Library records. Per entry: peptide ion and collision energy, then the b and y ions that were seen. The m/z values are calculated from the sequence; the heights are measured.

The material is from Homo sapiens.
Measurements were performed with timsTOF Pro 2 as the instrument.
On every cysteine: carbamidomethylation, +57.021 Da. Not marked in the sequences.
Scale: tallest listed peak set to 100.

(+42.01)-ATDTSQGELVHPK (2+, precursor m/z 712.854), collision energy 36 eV
215.103 ... 40 = b2 / 244.166 ... 57 = y2 / 330.130 ... 39 = b3 / 381.224 ... 100 = y3 / 431.177 ... 84 = b4 / 480.293 ... 28 = y4 / 518.209 ... 8 = b5 / 593.377 ... 18 = y5
646.268 ... 25 = b6 / 703.289 ... 34 = b7 / 722.420 ... 46 = y6 / 779.441 ... 73 = y7 / 832.332 ... 31 = b8 / 907.500 ... 32 = y8 / 945.416 ... 35 = b9 / 994.532 ... 98 = y9
1044.484 ... 17 = b10 / 1095.579 ... 28 = y10 / 1181.543 ... 43 = b11 / 1210.606 ... 33 = y11

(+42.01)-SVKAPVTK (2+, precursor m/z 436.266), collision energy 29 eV
248.160 ... 22 = y2 / 347.229 ... 100 = y3 / 357.213 ... 24 = b3 / 444.282 ... 45 = y4 / 515.319 ... 53 = y5

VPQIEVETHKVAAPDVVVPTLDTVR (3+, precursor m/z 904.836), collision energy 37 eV
375.235 ... 16 = y3 / 401.227 ... 68 = y7++ / 438.271 ... 60 = b4 / 490.262 ... 35 = y4 / 567.314 ... 100 = b5 / 581.317 ... 87 = b10++ / 603.346 ... 48 = y5 / 630.851 ... 84 = b11++
655.869 ... 64 = y12++ / 666.370 ... 100 = b12++ / 666.382 ... 15 = b6 / 691.388 ... 64 = y13++ / 701.888 ... 87 = b13++ / 801.446 ... 37 = y7 / 807.928 ... 44 = b15++ / 840.488 ... 60 = y16++
857.462 ... 100 = b16++ / 900.515 ... 65 = y8 / 906.996 ... 68 = b17++ / 909.018 ... 15 = y17++ / 956.531 ... 85 = b18++ / 999.583 ... 47 = y9 / 1138.118 ... 44 = y21++ / 1194.660 ... 68 = y22++
1213.679 ... 40 = y11 / 1310.731 ... 28 = y12 / 1331.732 ... 80 = b12 / 1551.874 ... 32 = y15

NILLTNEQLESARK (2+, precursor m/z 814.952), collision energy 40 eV
228.134 ... 49 = b2 / 341.218 ... 100 = b3 / 454.302 ... 42 = b4 / 555.350 ... 27 = b5 / 590.326 ... 11 = y5 / 703.410 ... 31 = y6 / 831.468 ... 11 = y7 / 960.511 ... 6 = y8
1074.554 ... 54 = y9 / 1175.601 ... 14 = y10 / 1288.686 ... 17 = y11 / 1401.770 ... 14 = y12

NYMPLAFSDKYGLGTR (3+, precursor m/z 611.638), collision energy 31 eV
278.114 ... 48 = b2 / 409.154 ... 57 = b3 / 446.272 ... 19 = y4 / 503.294 ... 58 = y5 / 572.293 ... 91 = y10++ / 607.812 ... 100 = y11++ / 664.354 ... 70 = y12++ / 666.357 ... 36 = y6
712.880 ... 74 = y13++ / 794.452 ... 85 = y7 / 996.511 ... 52 = y9 / 1327.700 ... 70 = y12

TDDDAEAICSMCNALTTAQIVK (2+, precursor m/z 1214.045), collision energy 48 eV
359.265 ... 20 = y3 / 487.324 ... 67 = y4 / 518.173 ... 44 = b5 / 558.361 ... 100 = y5 / 647.216 ... 70 = b6 / 659.409 ... 24 = y6 / 718.253 ... 28 = b7 / 831.337 ... 57 = b8
873.540 ... 96 = y8 / 1058.620 ... 57 = y10 / 1078.399 ... 89 = b10 / 1596.754 ... 41 = y14

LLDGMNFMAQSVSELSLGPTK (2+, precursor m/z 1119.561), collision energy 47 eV
345.213 ... 42 = y3 / 402.235 ... 100 = y4 / 602.351 ... 64 = y6 / 791.376 ... 15 = b7 / 931.509 ... 29 = y9 / 1117.610 ... 37 = y11 / 1121.512 ... 77 = b10 / 1245.668 ... 14 = y12
1307.612 ... 55 = b12 / 1316.706 ... 63 = y13 / 1447.746 ... 14 = y14

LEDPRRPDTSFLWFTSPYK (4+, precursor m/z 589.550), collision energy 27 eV
310.176 ... 11 = y2 / 358.161 ... 30 = b3 / 407.229 ... 62 = y3 / 464.732 ... 26 = y7++ / 490.251 ... 12 = b8++ / 494.261 ... 12 = y4 / 584.291 ... 85 = b10++ / 595.309 ... 100 = y5
657.826 ... 60 = b11++ / 714.367 ... 63 = b12++ / 742.377 ... 75 = y6 / 807.407 ... 52 = b13++ / 928.456 ... 67 = y7 / 931.465 ... 22 = b15++ / 1427.728 ... 24 = b12

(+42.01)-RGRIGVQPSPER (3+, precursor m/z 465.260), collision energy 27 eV
401.214 ... 66 = y3 / 453.767 ... 84 = b8++ / 488.246 ... 100 = y4 / 569.820 ... 88 = y10++ / 598.331 ... 58 = y11++ / 610.331 ... 16 = b11++

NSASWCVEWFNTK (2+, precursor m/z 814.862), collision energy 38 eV
248.160 ... 35 = y2 / 273.119 ... 34 = b3 / 360.151 ... 32 = b4 / 362.203 ... 100 = y3 / 509.272 ... 84 = y4 / 546.231 ... 7 = b5 / 695.351 ... 72 = y5 / 706.261 ... 30 = b6
805.330 ... 7 = b7 / 824.394 ... 29 = y6 / 923.462 ... 14 = y7 / 934.372 ... 8 = b8 / 1083.493 ... 37 = y8 / 1267.520 ... 41 = b10 / 1269.572 ... 35 = y9 / 1356.604 ... 32 = y10
1427.641 ... 7 = y11

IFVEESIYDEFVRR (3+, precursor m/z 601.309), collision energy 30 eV
261.160 ... 24 = b2 / 353.703 ... 100 = y5++ / 489.271 ... 56 = b4 / 492.749 ... 30 = y7++ / 549.291 ... 23 = y8++ / 577.357 ... 54 = y4 / 592.807 ... 24 = y9++ / 657.328 ... 77 = y10++
706.399 ... 8 = y5 / 721.849 ... 54 = y11++ / 771.383 ... 83 = y12++ / 821.426 ... 33 = y6 / 844.918 ... 76 = y13++ / 984.490 ... 9 = y7

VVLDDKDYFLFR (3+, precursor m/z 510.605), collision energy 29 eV
199.144 ... 6 = b2 / 322.187 ... 23 = y2 / 373.205 ... 15 = y5++ / 427.255 ... 7 = b4 / 435.271 ... 73 = y3 / 494.766 ... 58 = y7++ / 542.282 ... 2 = b5 / 552.280 ... 47 = y8++
582.340 ... 81 = y4 / 609.793 ... 62 = y9++ / 666.335 ... 24 = y10++ / 715.869 ... 11 = y11++ / 745.403 ... 86 = y5 / 785.404 ... 9 = b7 / 860.430 ... 100 = y6 / 948.467 ... 15 = b8
988.525 ... 17 = y7 / 1095.536 ... 7 = b9 / 1103.552 ... 26 = y8 / 1218.579 ... 26 = y9 / 1331.663 ... 10 = y10

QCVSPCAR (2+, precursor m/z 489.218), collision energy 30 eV
246.156 ... 4 = y2 / 289.096 ... 8 = b2 / 406.187 ... 14 = y3 / 503.239 ... 100 = y4 / 572.250 ... 4 = b5 / 590.271 ... 93 = y5 / 689.340 ... 56 = y6 / 803.317 ... 2 = b7
849.371 ... 19 = y7

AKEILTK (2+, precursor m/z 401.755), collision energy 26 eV
248.160 ... 100 = y2 / 329.182 ... 59 = b3 / 361.245 ... 47 = y3 / 442.266 ... 78 = b4 / 474.329 ... 35 = y4 / 555.350 ... 99 = b5 / 603.371 ... 28 = y5 / 731.466 ... 40 = y6